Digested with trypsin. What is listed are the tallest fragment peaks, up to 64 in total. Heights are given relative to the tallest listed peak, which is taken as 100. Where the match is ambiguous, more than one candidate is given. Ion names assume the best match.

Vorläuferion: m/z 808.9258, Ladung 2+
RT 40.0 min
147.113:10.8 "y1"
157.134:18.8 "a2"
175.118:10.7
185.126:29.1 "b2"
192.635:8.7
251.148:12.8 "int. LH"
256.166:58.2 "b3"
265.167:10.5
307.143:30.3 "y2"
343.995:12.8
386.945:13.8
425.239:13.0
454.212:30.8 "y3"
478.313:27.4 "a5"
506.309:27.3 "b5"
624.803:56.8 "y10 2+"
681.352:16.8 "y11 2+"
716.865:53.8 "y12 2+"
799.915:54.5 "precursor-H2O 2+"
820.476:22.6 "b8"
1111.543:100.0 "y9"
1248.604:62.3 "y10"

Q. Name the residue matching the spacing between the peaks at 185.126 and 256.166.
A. Subtraction gives 71.040, which matches the residue mass of alanine (A) (71.037).

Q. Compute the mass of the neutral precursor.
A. From (m/z − 1.00728) × 2 we get 1615.837 Da.

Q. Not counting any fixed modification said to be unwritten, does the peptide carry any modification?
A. Yes, it bears carbamidomethylation on C13.

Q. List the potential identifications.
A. AIALHSQVITEFC[+57.0215]K (prob. 0.99)